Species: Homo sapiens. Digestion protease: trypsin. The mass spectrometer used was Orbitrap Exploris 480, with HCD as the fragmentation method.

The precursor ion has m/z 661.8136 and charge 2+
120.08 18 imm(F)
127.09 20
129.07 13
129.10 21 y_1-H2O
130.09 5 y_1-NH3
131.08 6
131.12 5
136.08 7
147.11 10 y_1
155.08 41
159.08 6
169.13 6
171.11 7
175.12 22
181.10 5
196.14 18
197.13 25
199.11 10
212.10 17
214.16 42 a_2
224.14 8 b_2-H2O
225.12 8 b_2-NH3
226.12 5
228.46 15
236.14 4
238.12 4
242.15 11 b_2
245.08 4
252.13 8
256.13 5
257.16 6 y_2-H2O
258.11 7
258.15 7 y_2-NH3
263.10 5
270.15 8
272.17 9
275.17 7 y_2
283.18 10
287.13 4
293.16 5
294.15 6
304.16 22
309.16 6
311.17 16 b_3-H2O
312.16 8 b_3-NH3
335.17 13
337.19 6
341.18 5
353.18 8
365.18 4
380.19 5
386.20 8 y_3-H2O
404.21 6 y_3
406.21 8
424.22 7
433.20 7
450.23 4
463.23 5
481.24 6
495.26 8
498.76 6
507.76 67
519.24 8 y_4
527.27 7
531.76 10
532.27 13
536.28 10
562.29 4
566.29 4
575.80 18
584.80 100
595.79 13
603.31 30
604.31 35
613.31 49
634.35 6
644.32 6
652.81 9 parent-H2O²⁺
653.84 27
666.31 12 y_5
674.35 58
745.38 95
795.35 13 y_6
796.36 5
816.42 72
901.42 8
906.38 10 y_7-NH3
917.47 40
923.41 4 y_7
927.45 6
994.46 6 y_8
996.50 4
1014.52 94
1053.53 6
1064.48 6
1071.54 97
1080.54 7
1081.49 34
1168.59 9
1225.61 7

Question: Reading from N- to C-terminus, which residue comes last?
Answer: Lysine, K.

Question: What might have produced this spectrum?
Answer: {"QISAQEFDEQK": 0.99}

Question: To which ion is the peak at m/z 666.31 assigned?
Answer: The ion at m/z 666.31 is y_5, corresponding to the last 5 residues (FDEQK), charge 1+.

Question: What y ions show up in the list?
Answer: y1, y2, y3, y4, y5, y6, y7 and y8.

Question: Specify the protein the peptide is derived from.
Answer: DEP domain-containing protein 1A (DEPDC1, Q5TB30), residues 724 to 734.